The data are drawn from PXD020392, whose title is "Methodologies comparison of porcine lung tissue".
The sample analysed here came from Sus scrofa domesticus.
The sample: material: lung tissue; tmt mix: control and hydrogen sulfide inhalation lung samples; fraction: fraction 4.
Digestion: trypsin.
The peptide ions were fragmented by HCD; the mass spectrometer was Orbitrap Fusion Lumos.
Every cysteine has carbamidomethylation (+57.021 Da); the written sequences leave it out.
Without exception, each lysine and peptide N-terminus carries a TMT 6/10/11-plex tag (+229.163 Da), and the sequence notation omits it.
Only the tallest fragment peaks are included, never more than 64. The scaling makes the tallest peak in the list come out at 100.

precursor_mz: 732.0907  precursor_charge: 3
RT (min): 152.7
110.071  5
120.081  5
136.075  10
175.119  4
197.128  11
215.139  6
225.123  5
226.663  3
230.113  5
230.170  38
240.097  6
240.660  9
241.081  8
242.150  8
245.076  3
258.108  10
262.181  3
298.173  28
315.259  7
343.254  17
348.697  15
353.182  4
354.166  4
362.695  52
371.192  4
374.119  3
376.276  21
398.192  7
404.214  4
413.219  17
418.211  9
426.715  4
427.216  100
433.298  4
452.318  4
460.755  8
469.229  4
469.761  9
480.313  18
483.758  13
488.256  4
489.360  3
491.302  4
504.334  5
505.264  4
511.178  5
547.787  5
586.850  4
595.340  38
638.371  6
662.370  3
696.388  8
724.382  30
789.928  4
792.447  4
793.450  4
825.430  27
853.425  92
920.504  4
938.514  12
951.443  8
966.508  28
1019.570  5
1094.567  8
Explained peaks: [(376.276, "y1 +K"), (433.298, "y2 +G"), (504.334, "y3 +A"), (488.256, "b2 +EE"), (586.850, "b6++"), (120.081, "Imm-F"), (230.170, "whole tag")]
ID: EEVLKDFEELAGK (0.90)
Mods: only the fixed ones | Chemical formula: C91[13C]12H167N18[15N]3O30 | Intensity explained: 10% | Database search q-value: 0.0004 | Taxon: Sus scrofa